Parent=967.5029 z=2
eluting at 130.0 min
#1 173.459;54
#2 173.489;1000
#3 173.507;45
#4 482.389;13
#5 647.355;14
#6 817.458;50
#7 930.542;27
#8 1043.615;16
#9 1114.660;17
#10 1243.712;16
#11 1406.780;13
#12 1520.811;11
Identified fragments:
mz,ion
817.458,y8
930.542,y9
1114.660,y11
1043.615,y10
1243.712,y12
647.355,y6
1406.780,y13
1520.811,y14
Match: DGLQNYEALLGLTNLSGR (90%)
PTMs: none; Molecular formula: C83H136N24O29; Precursor error: +0.4 ppm; Cleavages seen: 8 of 17; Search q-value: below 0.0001; Order taken from the database: D1-Q4, G11-L12, T13-R18

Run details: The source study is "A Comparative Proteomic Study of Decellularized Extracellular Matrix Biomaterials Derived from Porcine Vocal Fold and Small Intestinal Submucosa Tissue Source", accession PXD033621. Sample organism: Sus scrofa. Recorded for this sample: material: vocal fold; treatment: native (not decellularized). Protein digestion was performed with trypsin. Which instrument? Orbitrap Fusion.